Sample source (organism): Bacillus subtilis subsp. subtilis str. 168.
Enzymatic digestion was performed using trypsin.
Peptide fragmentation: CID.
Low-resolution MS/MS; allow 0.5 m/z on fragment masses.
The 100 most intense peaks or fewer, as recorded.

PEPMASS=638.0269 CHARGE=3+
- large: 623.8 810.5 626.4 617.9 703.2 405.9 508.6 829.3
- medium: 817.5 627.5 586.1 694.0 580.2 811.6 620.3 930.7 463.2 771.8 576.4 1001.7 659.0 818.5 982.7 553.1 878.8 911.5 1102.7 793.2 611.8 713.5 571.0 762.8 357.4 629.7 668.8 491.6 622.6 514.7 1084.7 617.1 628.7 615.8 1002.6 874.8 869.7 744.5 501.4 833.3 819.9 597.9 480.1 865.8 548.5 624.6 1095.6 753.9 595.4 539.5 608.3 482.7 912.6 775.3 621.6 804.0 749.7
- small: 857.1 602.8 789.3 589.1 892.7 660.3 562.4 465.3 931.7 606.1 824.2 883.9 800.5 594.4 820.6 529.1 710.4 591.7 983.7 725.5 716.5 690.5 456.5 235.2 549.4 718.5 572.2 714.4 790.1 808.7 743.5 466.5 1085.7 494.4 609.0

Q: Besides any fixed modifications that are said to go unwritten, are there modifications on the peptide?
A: Yes, modified as follows: carbamylation on the N-terminus.

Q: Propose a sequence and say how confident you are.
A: (carb)-LVDHPLVIATPHLGASTK (fairly high)

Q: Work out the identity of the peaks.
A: 357.4: y7^2, 405.9: y8^2, 463.2: y5, 576.4: y6, 586.1: y17^3, 597.9: y12^2, 668.8: b12^2, 694.0: y14-18^2, 703.2: y14^2, 713.5: y7, 714.4: y7 M+1, 718.5: b6, 771.8: y15^2, 810.5: y8, 811.6: y8 M+1, 817.5: b7, 818.5: b7 M+1, 829.3: y16^2, 878.8: y17^2, 911.5: y9, 930.7: b8, 931.7: b8 M+1, 982.7: y10, 983.7: y10 M+1, 1001.7: b9, 1002.6: b9 M+1, 1095.6: y11, 1102.7: b10

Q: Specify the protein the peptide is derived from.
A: D-3-phosphoglycerate dehydrogenase (serA, P35136), residues 265 to 282.

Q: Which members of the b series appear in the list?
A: b6, b7, b8, b9, b10 and b12.